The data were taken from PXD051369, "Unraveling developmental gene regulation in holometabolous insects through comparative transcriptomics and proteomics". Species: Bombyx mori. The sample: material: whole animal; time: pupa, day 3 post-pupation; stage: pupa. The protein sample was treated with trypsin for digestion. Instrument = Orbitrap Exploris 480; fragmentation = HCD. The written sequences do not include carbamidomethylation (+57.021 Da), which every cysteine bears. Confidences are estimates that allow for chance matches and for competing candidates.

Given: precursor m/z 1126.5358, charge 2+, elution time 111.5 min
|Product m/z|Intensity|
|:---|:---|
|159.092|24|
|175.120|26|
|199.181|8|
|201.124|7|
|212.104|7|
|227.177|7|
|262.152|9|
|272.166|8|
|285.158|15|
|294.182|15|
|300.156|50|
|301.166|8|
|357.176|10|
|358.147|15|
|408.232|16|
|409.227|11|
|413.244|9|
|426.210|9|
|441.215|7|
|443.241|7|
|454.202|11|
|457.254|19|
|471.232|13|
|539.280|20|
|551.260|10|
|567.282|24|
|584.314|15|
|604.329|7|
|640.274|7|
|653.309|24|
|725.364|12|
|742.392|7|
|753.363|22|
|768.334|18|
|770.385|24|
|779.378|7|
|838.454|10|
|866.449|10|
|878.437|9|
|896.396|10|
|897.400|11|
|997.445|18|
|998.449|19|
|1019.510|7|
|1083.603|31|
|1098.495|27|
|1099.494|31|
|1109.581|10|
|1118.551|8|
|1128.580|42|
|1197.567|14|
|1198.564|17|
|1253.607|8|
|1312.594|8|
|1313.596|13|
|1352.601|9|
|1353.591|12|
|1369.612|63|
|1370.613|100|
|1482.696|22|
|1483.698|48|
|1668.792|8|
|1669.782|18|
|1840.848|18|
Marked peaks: y2 +FK = 294.182; y3 +N = 408.232; y5 +NM = 653.309; y6 +D = 768.334; y7 +Q = 896.396; y8 +T = 997.445; y9 +T = 1098.495; y10 +V = 1197.567; y11 +D = 1312.594; y12 +G = 1369.612; y13 +I = 1482.696; y14 +W = 1668.792; b3 +ADI = 300.156; b4 +L = 413.244; b6 +GN = 584.314; b7 +W = 770.385; y12-NH3 = 1352.601; b6-NH3 = 567.282; b7-NH3 = 753.363; b8-NH3 = 866.449; a7 = 742.392; LGN internal = 285.158; Imm-W = 159.092; y7 M+1 = 897.400; y8 M+1 = 998.449; y9 M+1 = 1099.494; y10 M+1 = 1198.564; y11 M+1 = 1313.596; y12 M+1 = 1370.613
First choice: ADILGNWIGDVTTQDNMNFK
Est. probability: 99%
Modified residues: none
Theoretical neutral mass: 2251.0579 Da
Matched intensity: 58%
Cleavages seen: 14 of 19
Observed mass: 2251.057 Da